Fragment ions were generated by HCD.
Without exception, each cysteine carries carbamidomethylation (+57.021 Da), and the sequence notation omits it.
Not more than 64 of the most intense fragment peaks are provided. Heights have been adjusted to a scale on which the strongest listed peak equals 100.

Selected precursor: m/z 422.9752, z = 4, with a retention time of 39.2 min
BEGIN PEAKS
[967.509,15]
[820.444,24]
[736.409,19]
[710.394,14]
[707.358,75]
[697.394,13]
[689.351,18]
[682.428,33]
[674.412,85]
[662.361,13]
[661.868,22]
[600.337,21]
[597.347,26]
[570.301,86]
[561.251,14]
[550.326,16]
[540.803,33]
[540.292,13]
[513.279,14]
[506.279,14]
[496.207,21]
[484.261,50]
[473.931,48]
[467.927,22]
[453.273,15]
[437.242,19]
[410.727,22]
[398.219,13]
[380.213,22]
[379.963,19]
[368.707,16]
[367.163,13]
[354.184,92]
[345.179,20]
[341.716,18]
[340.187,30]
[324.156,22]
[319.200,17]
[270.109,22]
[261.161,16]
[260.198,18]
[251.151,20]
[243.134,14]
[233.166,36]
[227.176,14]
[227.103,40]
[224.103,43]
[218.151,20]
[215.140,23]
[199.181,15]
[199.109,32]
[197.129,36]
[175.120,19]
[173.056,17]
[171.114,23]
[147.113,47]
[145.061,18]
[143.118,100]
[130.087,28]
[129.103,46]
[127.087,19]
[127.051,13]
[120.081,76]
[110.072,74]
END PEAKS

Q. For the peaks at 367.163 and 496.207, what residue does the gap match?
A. The separation is 129.044, consistent with glutamate (E) at residue mass 129.043.

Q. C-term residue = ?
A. Lysine (K)

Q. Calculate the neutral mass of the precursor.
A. 1687.872 Da, from (m/z − 1.00728) × 4.

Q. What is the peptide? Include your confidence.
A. DGPPELLFIHGGHTAK, probability 0.99

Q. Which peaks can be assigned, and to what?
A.
110.072: imm. H
120.081: imm. F
129.103: y1-H2O
130.087: y1-NH3
145.061: a2
147.113: y1
173.056: b2
199.109: int. PE-CO
199.181: int. LL-CO
215.140: int. EL-CO
218.151: y2
227.103: int. PE
227.176: int. LL
233.166: int. LF-CO
243.134: int. EL
251.151: int. IH
261.161: int. LF
270.109: b3
319.200: y3
324.156: int. PPE
340.187: int. PEL
345.179: y7-H2O 2+
354.184: y7 2+
367.163: b4
379.963: y14 4+
380.213: y14 4+ isotope
398.219: int. FIH
410.727: y8 2+
437.242: int. PPEL
453.273: int. PELL
473.931: y13 3+
484.261: y9 2+
496.207: b5
506.279: y14 3+
513.279: y5
540.803: y10 2+
550.326: int. PPELL
570.301: y6
597.347: y11 2+
600.337: int. PELLF
661.868: y12 2+
689.351: y7-H2O
697.394: int. PPELLF
707.358: y7
710.394: y13 2+
820.444: y8
967.509: y9